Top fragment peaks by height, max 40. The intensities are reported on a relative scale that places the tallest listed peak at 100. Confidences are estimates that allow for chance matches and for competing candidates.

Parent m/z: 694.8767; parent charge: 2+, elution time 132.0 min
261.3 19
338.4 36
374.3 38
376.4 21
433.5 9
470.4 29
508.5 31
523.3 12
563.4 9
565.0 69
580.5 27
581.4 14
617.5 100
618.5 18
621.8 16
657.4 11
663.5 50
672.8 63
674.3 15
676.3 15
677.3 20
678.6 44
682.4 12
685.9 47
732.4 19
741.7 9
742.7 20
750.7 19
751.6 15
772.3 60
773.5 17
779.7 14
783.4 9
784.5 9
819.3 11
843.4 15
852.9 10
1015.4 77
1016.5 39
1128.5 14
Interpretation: IM(ox)LPWDPSGK(tmt)
Estimated confidence: confident, 99%
Formula: C61[13C]4H102N13[15N]O17S
Share of listed intensity explained: 54%
Cleavages seen: 6 of 9
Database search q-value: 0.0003
From protein: Small ribosomal subunit protein uS3 (Rps3, P62908)
Measured neutral mass: 1387.739 Da
Residues the ladder does not order: I1-M2, P4-W5, P7-S8
Interpreted peaks:
b2+ 261.3
b3+ 374.3
y1+ 376.4
y2+ 433.5
y7++ 508.5
y8++ 565.0
y4+ 617.5
y4+ isotope 618.5
b5+ 657.4
p-H2O++ 685.9
y5+ 732.4
b6+ 772.3
b6+ isotope 773.5
y7+ 1015.4
y7+ isotope 1016.5
y8+ 1128.5

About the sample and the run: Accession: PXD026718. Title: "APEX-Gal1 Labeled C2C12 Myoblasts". Species sampled: Mus musculus. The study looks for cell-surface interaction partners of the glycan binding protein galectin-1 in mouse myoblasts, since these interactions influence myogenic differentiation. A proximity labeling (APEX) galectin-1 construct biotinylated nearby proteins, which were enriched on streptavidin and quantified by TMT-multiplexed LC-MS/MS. The sample: strain: C2C12; material: myoblast cells; treatment: APEX-galectin-1 proximity labeling; extract: streptavidin enrichment of biotinylated proteins. Peptides were produced with trypsin as the protease. Fragment spectra were generated by CID and measured on Orbitrap Fusion. Low-resolution MS/MS; allow 0.5 m/z on fragment masses.